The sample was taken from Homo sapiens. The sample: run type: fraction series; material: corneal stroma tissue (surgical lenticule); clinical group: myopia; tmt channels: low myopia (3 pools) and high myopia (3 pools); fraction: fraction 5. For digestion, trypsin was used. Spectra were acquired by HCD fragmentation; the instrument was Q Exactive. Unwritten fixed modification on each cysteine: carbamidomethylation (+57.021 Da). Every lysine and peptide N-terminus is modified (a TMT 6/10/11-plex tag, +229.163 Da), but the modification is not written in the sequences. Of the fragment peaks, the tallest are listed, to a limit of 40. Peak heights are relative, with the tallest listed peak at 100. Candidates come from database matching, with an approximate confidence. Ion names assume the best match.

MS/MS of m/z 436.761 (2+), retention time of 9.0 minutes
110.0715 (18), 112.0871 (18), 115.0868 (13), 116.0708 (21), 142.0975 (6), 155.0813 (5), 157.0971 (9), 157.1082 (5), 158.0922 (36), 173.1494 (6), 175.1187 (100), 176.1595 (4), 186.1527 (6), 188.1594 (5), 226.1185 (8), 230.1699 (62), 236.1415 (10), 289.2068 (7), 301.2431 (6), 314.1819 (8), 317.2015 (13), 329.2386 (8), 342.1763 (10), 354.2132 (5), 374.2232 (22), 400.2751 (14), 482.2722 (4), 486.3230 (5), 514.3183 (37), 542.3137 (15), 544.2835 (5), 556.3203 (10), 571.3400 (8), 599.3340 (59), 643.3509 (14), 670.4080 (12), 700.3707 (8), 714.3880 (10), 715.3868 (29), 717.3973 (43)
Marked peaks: immonium R-NH3 at 112.09 | y1-H2O at 157.11 | y1-NH3 at 158.09 | y1 at 175.12 | int(GPA) at 226.12 | intact tag at 230.17 | a1 at 289.21 | y3-NH3 at 314.18 | b1 at 317.20 | b2 at 374.22 | y5-NH3 at 482.27 | a4 at 514.32 | b4 at 542.31 | y6 at 556.32
Sequence: SGPAVGR (confidence 90%)
Modified residues: only the fixed ones | Monoisotopic mass: 871.5079 Da | Neutral mass: 871.507 Da | Order taken from the database: P3-A4, V5-G6